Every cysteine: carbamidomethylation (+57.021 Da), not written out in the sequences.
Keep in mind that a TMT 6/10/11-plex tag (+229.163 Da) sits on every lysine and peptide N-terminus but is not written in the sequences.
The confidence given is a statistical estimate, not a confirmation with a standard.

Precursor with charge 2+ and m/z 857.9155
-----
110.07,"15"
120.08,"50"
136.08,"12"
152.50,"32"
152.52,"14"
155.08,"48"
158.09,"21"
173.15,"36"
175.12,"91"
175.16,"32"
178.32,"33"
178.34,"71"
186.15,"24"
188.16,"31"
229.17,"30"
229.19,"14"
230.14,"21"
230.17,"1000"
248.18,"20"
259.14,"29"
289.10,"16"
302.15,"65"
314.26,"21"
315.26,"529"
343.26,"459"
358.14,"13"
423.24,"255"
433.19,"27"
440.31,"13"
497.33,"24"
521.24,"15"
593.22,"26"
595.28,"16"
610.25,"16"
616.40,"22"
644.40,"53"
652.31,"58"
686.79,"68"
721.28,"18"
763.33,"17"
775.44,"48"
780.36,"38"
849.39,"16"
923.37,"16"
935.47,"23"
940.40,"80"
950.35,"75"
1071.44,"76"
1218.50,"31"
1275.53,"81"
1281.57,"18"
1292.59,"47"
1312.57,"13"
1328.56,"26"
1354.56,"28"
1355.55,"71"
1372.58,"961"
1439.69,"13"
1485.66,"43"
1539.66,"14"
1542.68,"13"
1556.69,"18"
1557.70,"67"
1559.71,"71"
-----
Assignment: IPGFMCQGGDFTR
Confidence: 0.99
Mods: only the fixed ones
Precursor mass error: -0.3 ppm
Backbone bonds with an ion: 10 of 12
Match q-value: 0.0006
Observed mass: 1713.816 Da
Order not shown by the fragments: G9-D10, F11-T12
Annotated peaks:
175.12  y(1)+
423.24  y(3)+
595.28  y(5)+
652.31  y(6)+
780.36  y(7)+
940.40  y(8)+
1071.44  y(9)+
1218.50  y(10)+
1275.53  y(11)+
1372.58  y(12)+
686.79  y(12)++
343.26  b(1)+
440.31  b(2)+
497.33  b(3)+
644.40  b(4)+
775.44  b(5)+
935.47  b(6)+
1292.59  b(10)+
158.09  y(1)-NH3+
259.14  y(2)-NH3+
521.24  y(4)-NH3+
763.33  y(7)-NH3+
923.37  y(8)-NH3+
1354.56  y(12)-H2O+
1355.55  y(12)-NH3+
315.26  a(1)+
616.40  a(4)+
155.08  internal-PG
289.10  internal-CQ
302.15  internal-PGF
358.14  internal-QGGD
433.19  internal-PGFM
593.22  internal-PGFMC
721.28  internal-PGFMCQ
120.08  imm F
230.17  tag ion

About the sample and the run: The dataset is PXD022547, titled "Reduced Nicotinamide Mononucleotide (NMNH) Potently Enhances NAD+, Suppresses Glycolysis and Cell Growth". Taxon: Homo sapiens. Proteolytic enzyme: trypsin. Instrument = Orbitrap Fusion Lumos; fragmentation = HCD.